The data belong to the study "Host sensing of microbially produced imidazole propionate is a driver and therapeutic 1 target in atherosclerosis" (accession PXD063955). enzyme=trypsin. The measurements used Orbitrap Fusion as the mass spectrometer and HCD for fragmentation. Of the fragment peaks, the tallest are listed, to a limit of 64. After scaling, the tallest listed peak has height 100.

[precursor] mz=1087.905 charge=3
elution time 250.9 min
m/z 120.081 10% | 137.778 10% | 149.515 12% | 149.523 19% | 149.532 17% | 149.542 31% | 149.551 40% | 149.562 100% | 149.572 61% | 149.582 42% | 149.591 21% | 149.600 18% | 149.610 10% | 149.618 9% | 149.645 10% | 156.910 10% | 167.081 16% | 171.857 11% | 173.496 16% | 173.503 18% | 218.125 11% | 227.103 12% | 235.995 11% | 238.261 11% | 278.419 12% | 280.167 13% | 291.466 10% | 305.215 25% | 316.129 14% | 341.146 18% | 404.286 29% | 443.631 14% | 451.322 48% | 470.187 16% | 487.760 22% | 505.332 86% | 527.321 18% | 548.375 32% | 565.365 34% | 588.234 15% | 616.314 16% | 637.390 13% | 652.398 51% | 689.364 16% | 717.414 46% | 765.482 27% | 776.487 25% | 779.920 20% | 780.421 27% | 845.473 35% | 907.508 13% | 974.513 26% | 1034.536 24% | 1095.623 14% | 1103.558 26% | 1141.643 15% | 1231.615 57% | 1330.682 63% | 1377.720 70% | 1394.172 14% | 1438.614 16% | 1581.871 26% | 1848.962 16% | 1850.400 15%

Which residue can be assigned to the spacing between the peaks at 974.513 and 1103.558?
Between the peaks lies a gap of 129.045, matching glutamate (E), for which the residue mass is 129.043.

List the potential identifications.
{"(tmtpro)-VTPDQEEQVPSISGLPEEAGELSGGK(tmtpro)": "99%"}

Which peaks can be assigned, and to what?
whole tag (305.22), internal PDQ (341.15), b1 (404.29), y1 (451.32), internal PDQE (470.19), b2 (505.33), y3 (565.37), y4 (652.40), y11^2+ (689.36), b4 (717.41), y5 (765.48), b5 (845.47), b6 (974.51), b7 (1103.56), b8 (1231.62), b9 (1330.68), y11 (1377.72)

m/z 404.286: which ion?
The peak at m/z 404.286 is b1: the first residue (V), charge 1+.

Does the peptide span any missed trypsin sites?
No, none.

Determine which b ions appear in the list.
b1, b2, b4, b5, b6, b7, b8 and b9.

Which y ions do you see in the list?
y1, y3, y4, y5 and y11.